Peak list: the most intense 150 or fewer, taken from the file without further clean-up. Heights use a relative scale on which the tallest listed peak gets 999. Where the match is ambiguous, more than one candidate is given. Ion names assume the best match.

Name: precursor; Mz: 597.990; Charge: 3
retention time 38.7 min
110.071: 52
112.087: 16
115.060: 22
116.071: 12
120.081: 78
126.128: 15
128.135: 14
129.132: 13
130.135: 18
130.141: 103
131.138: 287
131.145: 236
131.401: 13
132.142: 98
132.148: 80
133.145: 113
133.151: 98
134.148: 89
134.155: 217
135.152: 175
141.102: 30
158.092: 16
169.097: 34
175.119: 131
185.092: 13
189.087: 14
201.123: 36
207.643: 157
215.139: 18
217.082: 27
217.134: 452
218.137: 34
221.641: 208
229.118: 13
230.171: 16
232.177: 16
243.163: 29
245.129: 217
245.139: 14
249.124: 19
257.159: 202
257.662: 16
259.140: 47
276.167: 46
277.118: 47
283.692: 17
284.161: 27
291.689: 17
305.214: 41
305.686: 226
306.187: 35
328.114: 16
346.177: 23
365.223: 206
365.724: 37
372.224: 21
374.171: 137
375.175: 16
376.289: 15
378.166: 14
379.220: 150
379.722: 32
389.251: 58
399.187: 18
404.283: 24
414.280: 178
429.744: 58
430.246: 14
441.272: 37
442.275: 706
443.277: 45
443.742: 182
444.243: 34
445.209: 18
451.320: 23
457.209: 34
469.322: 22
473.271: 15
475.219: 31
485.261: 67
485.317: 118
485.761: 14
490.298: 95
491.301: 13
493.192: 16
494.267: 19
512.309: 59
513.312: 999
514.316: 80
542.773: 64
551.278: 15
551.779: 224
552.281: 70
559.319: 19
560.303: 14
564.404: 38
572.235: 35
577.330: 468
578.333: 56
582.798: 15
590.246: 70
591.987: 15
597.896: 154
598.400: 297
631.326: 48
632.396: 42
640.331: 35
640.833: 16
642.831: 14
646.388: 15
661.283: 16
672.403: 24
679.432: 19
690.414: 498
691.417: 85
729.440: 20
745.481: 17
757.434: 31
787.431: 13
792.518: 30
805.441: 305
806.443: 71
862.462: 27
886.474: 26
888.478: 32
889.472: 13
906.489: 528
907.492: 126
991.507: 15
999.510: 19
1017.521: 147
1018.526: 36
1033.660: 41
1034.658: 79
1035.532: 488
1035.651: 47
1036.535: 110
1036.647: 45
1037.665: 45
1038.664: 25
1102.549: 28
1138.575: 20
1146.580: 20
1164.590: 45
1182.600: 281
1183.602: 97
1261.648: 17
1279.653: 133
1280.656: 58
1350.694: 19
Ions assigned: 175.119 [y1 +R], 276.167 [y2 +T], 389.251 [y3 +L], 490.298 [y4 +T], 577.330 [y5 +S], 690.414 [y6 +I], 805.441 [y7 +D], 906.489 [y8 +T], 1035.532 [y9 +E], 1182.600 [y10 +F], 1279.653 [y11 +P], 640.331 [y11^2], 1350.694 [y12 +A], 442.275 [b1 +[+304.2071]-H], 221.641 [b1^2], 513.312 [b2 +A], 257.159 [b2^2], 305.686 [b3^2 +P], 757.434 [b4 +F], 379.220 [b4^2], 886.474 [b5 +E], 443.742 [b5^2], 494.267 [b6^2 +T], 1102.549 [b7 +D], 551.779 [b7^2], 158.092 [y1-NH3], 259.140 [y2-NH3], 372.224 [y3-NH3], 473.271 [y4-NH3], 559.319 [y5-H2O], 560.303 [y5-NH3], 672.403 [y6-H2O], 787.431 [y7-H2O], 888.478 [y8-H2O], 1017.521 [y9-H2O], 1164.590 [y10-H2O], 582.798 [y10-H2O^2], 1261.648 [y11-H2O], 631.326 [y11-H2O^2], 485.261 [b6-H2O^2], 542.773 [b7-H2O^2], 642.831 [b9-H2O^2], 414.280 [a1], 485.317 [a2], 729.440 [a4], 591.987 [parent-H2O^3], 141.102 [internal AP-CO], 169.097 [internal AP], 189.087 [internal ST], 201.123 [internal IS], 215.139 [internal TL], 217.082 [internal TD], 217.134 [internal PF-CO], 229.118 [internal DI], 245.129 [internal PF], 249.124 [internal FE-CO], 277.118 [internal FE], 374.171 [internal PFE], 378.166 [internal FET], 445.209 [internal APFE], 475.219 [internal PFET], 493.192 [internal FETD], 590.246 [internal PFETD], 110.071 [immonium H], 112.087 [immonium R-NH3], 120.081 [immonium F], 305.214 [cleaved tag], 126.128 [reporter ion], 128.135 [reporter ion], 129.132 [reporter ion], 130.135 [reporter ion], 130.141 [reporter ion], 131.138 [reporter ion], 131.145 [reporter ion], 132.142 [reporter ion], 132.148 [reporter ion], 133.145 [reporter ion], 133.151 [reporter ion], 134.148 [reporter ion], 134.155 [reporter ion], 135.152 [reporter ion], 218.137 [internal PF-CO 13C], 257.662 [b2^2 13C], 306.187 [b3^2 13C], 375.175 [internal PFE 13C], 379.722 [b4^2 13C], 443.277 [b1 13C], 444.243 [b5^2 13C], 485.761 [b6-H2O^2 13C], 491.301 [y4 13C], 514.316 [b2 13C], 552.281 [b7^2 13C], 578.333 [y5 13C], 640.833 [y11^2 13C], 691.417 [y6 13C], 806.443 [y7 13C], 907.492 [y8 13C], 1018.526 [y9-H2O 13C], 1036.535 [y9 13C], 1183.602 [y10 13C], 1280.656 [y11 13C]
Potential peptides:
* [+304.2071]-HAPFETDISTLTR (near certain, 99%)
Modified residues: a TMTpro tag on the N-terminus | Calculated monoisotopic mass: 1790.9488 Da | Share of listed intensity explained: 85% | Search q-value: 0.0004

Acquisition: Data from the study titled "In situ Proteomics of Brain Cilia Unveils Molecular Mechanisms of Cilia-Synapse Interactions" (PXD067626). The biological source of the sample is Mus musculus. Experimental condition: extract: streptavidin-enriched biotinylated proteins; fraction: fraction 5. The sample was digested using trypsin. The technique used to fragment the peptides was HCD.